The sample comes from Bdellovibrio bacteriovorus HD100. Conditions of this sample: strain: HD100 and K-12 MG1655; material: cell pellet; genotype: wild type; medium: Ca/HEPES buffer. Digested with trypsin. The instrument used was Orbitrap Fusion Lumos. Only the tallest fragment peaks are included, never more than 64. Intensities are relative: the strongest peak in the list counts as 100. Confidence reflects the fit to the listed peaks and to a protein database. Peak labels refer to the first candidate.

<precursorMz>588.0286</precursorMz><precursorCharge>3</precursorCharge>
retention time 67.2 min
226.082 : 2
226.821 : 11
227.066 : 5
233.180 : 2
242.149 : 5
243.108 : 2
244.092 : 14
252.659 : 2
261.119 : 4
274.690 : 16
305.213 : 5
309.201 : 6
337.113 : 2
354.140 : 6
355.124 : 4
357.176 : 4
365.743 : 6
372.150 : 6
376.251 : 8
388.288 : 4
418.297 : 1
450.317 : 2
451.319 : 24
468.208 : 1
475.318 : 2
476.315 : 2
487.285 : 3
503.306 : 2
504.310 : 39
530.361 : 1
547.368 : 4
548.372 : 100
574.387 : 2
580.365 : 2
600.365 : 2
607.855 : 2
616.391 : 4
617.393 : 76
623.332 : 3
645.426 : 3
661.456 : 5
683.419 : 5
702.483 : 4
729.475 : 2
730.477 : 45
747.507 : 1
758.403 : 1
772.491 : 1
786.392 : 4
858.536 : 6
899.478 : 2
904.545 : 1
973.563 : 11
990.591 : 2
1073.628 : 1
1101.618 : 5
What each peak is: 242.149 [QL internal]; 244.092 [QD internal]; 274.690 [y2²⁺]; 305.213 [whole tag]; 357.176 [IQD internal]; 372.150 [QDQ internal]; 376.251 [b1]; 451.319 [y1]; 476.315 [a2]; 487.285 [b2-NH3]; 504.310 [b2]; 530.361 [y2-H2O]; 548.372 [y2]; 600.365 [b3-NH3]; 617.393 [b3]; 661.456 [y3]; 702.483 [a4]; 730.477 [b4]; 772.491 [y4-NH3]; 858.536 [b5]; 904.545 [y5]; 973.563 [b6]; 1073.628 [a7]; 1101.618 [b7]
Putative peptide: [TMTpro]-AQLIQDQLPK[TMTpro] (confident)
Mass error: -0.3 ppm | Matched intensity: 79% | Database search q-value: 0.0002 | Protein match: Methyltransferase (Bd0643, Q6MQ42) | Species: Bdellovibrio bacteriovorus | Neutral mass: 1761.064 Da | Order not fixed by the main ion series: none